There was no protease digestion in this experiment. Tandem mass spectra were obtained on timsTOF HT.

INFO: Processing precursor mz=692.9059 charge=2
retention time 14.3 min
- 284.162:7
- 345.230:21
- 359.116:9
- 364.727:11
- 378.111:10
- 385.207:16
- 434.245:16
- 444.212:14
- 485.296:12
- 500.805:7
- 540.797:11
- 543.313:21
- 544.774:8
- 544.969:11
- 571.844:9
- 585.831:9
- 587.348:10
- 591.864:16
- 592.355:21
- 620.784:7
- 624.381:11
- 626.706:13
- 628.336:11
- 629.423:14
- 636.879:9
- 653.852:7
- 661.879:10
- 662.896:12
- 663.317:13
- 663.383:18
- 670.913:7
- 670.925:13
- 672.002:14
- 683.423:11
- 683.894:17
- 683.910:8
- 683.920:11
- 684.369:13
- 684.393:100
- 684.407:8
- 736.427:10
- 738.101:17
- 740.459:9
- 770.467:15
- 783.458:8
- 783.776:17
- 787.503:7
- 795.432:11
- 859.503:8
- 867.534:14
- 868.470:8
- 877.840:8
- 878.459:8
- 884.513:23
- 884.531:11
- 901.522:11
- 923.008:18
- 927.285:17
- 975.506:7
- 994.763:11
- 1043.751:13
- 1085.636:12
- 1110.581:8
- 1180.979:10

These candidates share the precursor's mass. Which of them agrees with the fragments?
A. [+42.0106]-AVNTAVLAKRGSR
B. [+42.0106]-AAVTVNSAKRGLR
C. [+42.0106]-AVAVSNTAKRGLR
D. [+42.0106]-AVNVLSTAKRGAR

Candidate B: [+42.0106]-AAVTVNSAKRGLR. Matching b and y ions: 1 for A, 7 for B, 3 for C and 0 for D.

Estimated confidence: firm
Peaks accounted for: 684.39 prec-NH3++; 884.51 y8-NH3+; 345.23 y3+; 592.36 y11-NH3++; 683.89 prec-H2O++; 385.21 b4+; 591.86 y11-H2O++; 770.47 y7-NH3+; 629.42 y5+; 540.80 b11-NH3++; 901.52 y8+; 683.42 y6-NH3+; 284.16 b3+; 787.50 y7+; 500.81 y9++